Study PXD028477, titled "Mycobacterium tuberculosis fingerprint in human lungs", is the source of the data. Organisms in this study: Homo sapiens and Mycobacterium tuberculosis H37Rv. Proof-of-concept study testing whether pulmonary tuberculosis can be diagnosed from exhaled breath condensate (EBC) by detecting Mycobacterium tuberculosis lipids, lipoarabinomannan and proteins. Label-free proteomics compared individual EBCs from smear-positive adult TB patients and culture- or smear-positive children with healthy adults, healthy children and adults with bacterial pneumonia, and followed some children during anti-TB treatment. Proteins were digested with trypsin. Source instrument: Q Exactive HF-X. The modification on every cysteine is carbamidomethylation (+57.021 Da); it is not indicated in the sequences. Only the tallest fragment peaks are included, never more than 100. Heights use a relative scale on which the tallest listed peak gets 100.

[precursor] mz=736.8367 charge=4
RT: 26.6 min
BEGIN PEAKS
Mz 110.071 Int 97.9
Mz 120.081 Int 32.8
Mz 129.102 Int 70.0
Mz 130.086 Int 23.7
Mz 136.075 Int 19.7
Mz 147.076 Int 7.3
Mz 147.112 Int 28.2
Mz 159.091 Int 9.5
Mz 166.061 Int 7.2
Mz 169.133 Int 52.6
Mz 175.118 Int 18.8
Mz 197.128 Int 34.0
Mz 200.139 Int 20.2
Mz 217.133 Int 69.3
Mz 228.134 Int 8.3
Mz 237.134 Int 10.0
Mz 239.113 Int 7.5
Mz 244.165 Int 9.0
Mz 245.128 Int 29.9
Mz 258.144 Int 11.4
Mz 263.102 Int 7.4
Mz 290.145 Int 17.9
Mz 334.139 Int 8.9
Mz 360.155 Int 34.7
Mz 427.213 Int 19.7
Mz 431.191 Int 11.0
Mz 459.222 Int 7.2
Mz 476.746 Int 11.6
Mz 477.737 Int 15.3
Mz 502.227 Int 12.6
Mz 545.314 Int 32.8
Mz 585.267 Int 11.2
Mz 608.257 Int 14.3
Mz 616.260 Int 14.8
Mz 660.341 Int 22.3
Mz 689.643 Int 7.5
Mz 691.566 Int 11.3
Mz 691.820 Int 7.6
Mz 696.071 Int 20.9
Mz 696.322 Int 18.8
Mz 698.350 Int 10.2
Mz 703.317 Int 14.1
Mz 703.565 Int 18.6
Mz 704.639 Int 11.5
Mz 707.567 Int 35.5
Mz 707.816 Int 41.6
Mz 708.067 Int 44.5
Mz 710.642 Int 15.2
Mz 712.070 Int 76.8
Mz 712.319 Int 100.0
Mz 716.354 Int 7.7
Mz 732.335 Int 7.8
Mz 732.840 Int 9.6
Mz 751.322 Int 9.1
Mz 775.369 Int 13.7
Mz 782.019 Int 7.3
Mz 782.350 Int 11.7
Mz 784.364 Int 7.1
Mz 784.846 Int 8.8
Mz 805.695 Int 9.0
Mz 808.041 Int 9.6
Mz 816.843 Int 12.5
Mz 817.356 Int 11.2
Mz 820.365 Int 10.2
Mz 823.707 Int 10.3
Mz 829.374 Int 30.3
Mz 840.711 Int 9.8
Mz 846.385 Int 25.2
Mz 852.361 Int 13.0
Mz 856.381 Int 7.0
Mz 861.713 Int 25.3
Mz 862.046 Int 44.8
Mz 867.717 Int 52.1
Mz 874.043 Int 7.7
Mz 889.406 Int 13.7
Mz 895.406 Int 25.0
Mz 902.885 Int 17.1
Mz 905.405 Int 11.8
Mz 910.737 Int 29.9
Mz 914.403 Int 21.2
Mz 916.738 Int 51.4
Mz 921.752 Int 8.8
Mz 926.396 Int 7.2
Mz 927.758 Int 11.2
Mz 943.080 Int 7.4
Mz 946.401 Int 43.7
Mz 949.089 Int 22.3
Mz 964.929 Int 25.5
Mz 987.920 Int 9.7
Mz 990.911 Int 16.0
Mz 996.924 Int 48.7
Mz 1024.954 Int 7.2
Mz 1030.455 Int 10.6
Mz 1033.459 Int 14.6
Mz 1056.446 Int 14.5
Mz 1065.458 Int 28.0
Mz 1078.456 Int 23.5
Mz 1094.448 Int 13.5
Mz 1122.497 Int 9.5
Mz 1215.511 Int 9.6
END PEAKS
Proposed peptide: VPFDAATLHTSTAM[+15.9949]AAQHGMDDDGRGQK
ID confidence: likely
Runners-up: VPFDAATLHTSTAMAAQHGM[+15.9949]DDDGRGQK, unlikely
From protein: Gelsolin (GSN, Q3SX14); Position in protein: 369-396; Neutral mass: 2943.318 Da
Peak assignments (first sequence):
ion	m/z
imm(H)	110.07
imm(F)	120.08
y1-H2O	129.10
y1-NH3	130.09
y1	147.11
a2	169.13
b2	197.13
int PF-CO	217.13
int HT	239.11
int PF	245.13
y2-NH3	258.14
int FD	263.10
int FDA	334.14
y10+++	360.16
int PFDA	431.19
b4	459.22
b9++	476.75
int PFDAA	502.23
y5	545.31
y11++	608.26
y6	660.34
y20+++	710.64
y27++++	712.07
y27++++ iso1	712.32
prec-H2O++++	732.34
y7	775.37
y22+++	782.02
y22+++ iso1	782.35
y15-CH4SO++	784.85
y23+++	805.70
y15++	816.84
y16-CH4SO++	820.37
y24+++	829.37
y16++	852.36
y25+++	867.72
y17++	902.89
y18-CH4SO++	914.40
y26+++	916.74
y18++	946.40
y27+++	949.09
y19-CH4SO++	964.93
y19-H2O++	987.92
y19++	996.92
y20-CH4SO++	1033.46
y20-H2O++	1056.45
y20++	1065.46
y10	1078.46
y11	1215.51